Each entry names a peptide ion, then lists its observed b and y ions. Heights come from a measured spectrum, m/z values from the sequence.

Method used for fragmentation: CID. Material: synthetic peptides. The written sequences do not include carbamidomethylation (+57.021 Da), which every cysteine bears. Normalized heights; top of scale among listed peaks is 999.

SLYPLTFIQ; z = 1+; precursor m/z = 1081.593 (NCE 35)
364.187,8 b3+
407.229,4 y3+
461.239,11 b4+
508.277,28 y4+
574.324,61 b5+
621.361,3 y5+
675.371,160 b6+
718.413,754 y6+
822.440,496 b7+
881.477,284 y7+
935.524,999 b8+

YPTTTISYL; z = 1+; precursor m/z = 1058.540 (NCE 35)
295.165,7 y2+
362.171,118 b3+
382.197,86 y3+
463.219,79 b4+
495.281,47 y4+
564.266,230 b5+
596.329,52 y5+
677.350,999 b6+
697.377,44 y6+
764.383,409 b7+
798.424,19 y7+
895.477,157 y8+
927.446,857 b8+

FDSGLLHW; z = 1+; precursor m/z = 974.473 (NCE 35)
342.156,265 y2+
350.135,9 b3+
407.156,2 b4+
455.240,82 y3+
520.240,17 b5+
568.324,19 y4+
625.346,38 y5+
633.324,55 b6+
712.378,637 y6+
770.383,999 b7+
827.405,17 y7+

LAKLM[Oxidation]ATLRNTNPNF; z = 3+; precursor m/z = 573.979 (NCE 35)
166.086,14 y1+
185.128,3 b2+
280.129,13 y2+
313.223,3 b3+
373.217,9 b7++
377.182,303 y3+
426.307,7 b4+
429.760,5 b8++
431.712,4 y7++
488.254,134 y8++
491.225,66 y4+
507.810,34 b9++
538.778,7 y9++
564.832,37 b10++
574.296,1 y10++
592.273,4 y5+
615.355,92 b11++
644.380,3 b6+
647.814,5 y11++
672.377,999 b12++
704.356,6 y12++
706.315,5 y6+
720.903,38 b13++
745.428,8 b7+
768.404,19 y13++
803.922,9 y14++
858.512,1 b8+
862.417,4 y7+
975.501,2 y8+
1014.613,2 b9+
1076.548,1 y9+
1128.656,1 b10+
1229.703,1 b11+